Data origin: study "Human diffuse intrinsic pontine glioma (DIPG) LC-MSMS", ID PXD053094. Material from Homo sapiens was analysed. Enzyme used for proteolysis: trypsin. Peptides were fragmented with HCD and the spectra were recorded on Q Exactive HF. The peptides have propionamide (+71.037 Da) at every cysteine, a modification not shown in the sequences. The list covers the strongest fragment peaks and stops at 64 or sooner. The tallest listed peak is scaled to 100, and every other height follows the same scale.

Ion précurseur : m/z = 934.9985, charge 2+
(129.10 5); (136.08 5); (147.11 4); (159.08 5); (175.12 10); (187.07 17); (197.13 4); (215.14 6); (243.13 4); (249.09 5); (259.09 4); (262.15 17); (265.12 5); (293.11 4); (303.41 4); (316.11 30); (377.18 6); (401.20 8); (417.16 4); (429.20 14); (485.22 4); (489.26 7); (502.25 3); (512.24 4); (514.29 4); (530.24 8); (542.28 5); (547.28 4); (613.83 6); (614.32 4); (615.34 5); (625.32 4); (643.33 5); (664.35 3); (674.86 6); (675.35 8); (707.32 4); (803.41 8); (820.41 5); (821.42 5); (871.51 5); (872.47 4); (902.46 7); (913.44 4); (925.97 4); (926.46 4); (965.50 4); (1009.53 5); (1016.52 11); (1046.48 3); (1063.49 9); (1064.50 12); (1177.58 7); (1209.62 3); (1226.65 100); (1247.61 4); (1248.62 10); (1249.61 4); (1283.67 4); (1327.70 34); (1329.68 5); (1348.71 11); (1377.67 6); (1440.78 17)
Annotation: a2 159.08, y1 175.12, b2 187.07, int(LT-H2O) 197.13, int(LT) 215.14, int(EI) 243.13, int(EE) 259.09, y2 262.15, b3 316.11, y3 377.18, a4 401.20, b4 429.20, a5 514.29, b5 542.28, y5 547.28, y11^2+ 613.83, a6 615.34, b6-H2O 625.32, b6 643.33, y12^2+ 664.35, y6 675.35, y7 803.41, y8 902.46, parent-H2O^2+ 925.97, y9 1016.52, y11-NH3 1209.62, y11 1226.65, y12 1327.70, y13 1440.78
Putative peptide: GEEILTPLNVQQAVDSR
P(correct): 0.99
PTMs: none | Bonds covered: 13 of 16 | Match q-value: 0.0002 | From protein: Unconventional myosin-X (MYO10, Q9HD67) | Residues: 382-398 | Precursor neutral mass: 1867.982 Da